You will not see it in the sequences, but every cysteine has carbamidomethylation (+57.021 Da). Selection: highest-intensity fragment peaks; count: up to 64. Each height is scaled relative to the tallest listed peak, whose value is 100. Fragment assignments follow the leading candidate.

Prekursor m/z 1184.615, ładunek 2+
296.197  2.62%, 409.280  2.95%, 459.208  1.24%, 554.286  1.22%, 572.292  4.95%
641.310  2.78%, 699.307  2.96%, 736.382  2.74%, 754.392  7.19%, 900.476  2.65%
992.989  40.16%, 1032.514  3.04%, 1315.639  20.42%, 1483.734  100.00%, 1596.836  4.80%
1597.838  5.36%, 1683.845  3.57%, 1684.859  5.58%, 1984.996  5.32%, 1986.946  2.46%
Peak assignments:
y8 1032.514
y10 +PW 1315.639
y12 +PA 1483.734
y13 +L 1596.836
y14 +S 1683.845
b5 572.292
b5-18 554.286
b7-18 754.392
int. LETD 459.208
y13+i 1597.838
y14+i 1684.859
Rank 1: ILETDLSLPAPWGPYLYYTR [fairly confident]
Modified residues: none
Elemental formula: C114H166N24O31
Bond coverage: 6 of 19
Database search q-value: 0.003
From protein: Peptidase (PP_4583, Q88E83)
Residues: 63-82
Taxon: Pseudomonas putida
Observed mass: 2367.215 Da

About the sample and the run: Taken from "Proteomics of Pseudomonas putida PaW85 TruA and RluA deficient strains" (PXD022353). The biological source of the sample is Pseudomonas putida KT2440. Sample conditions: strain: PaW85 (KT2440 isogenic); material: whole cells; genotype: rluA deletion; medium: M9 glucose + casamino acids; time: mid-log phase. Peptides were generated by digestion with trypsin. Acquisition was done on LTQ Orbitrap XL.